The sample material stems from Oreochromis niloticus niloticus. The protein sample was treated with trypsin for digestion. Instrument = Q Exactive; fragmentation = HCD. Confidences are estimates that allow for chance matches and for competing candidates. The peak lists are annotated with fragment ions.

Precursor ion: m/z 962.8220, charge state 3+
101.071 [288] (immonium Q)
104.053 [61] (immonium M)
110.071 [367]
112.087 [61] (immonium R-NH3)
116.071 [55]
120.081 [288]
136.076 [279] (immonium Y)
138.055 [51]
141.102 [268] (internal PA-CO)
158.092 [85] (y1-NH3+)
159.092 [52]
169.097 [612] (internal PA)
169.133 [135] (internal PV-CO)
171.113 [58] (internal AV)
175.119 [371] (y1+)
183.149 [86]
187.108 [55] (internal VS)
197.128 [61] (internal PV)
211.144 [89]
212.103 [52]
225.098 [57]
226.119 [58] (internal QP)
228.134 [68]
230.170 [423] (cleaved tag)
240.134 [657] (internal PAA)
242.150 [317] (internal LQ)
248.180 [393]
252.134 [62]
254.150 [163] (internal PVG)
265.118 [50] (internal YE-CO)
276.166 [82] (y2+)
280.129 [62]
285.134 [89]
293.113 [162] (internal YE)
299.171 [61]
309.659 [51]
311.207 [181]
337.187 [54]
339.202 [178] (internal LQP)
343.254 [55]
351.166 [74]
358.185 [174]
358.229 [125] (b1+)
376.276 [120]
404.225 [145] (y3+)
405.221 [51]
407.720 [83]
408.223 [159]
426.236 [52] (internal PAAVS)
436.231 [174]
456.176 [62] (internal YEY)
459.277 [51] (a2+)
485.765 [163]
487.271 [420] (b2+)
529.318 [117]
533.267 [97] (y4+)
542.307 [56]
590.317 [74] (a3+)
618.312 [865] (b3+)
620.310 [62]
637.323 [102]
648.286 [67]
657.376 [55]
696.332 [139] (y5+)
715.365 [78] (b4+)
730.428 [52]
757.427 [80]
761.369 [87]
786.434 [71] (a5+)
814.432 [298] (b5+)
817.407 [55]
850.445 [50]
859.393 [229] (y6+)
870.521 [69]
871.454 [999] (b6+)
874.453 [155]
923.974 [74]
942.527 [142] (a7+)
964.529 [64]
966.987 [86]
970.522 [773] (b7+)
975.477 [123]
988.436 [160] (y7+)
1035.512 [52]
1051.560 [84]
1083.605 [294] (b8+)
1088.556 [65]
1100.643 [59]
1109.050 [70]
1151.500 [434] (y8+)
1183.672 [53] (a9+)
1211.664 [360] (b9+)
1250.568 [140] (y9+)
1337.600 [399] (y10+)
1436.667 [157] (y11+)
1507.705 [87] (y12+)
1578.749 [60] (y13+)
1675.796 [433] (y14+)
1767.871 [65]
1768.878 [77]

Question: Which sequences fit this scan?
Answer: [TMT6plex]-QEMPVGVLQPAAVSVYEYYEQTR, probability 0.99

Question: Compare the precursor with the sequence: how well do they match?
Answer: Calculated m/z: 962.8230; error: -1.1 ppm.

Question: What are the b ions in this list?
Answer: b1, b2, b3, b4, b5, b6, b7, b8 and b9.

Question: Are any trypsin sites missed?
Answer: Zero.